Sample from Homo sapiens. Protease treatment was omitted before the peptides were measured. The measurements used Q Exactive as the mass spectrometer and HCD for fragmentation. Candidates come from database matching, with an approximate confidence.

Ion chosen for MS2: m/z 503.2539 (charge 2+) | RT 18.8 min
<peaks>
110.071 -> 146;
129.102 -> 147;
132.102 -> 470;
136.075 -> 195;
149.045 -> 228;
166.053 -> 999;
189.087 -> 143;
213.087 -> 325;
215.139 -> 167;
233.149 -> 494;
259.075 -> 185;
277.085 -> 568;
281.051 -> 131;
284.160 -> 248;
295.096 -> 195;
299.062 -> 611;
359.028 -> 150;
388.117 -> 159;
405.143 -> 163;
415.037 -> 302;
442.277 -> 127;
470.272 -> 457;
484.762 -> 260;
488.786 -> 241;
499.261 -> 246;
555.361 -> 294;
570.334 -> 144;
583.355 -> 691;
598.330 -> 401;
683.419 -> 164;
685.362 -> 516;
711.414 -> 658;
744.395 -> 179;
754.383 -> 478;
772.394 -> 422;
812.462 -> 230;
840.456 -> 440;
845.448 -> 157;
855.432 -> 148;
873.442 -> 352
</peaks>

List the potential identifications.
DRVVIQEM[Oxidation]
How sure: confident, 98%
Runners-up: none

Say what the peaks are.
166.053 [y1]; 295.096 [y2]; 470.272 [b4]; 583.355 [b5]; 711.414 [b6]; 840.456 [b7]; 277.085 [y2-H2O]; 405.143 [y3-H2O]; 873.442 [y7-NH3]; 442.277 [a4]; 555.361 [a5]; 683.419 [a6]; 812.462 [a7]

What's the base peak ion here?
You are looking at y1 at m/z 166.053, which corresponds to the last residue (M), charge 1+.

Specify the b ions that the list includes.
b4, b5, b6 and b7.

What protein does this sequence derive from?
Replication factor C subunit 3 (RFC3, P40938), residues 104 to 111.

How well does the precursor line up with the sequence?
Expected m/z 503.2553; deviation -2.8 ppm.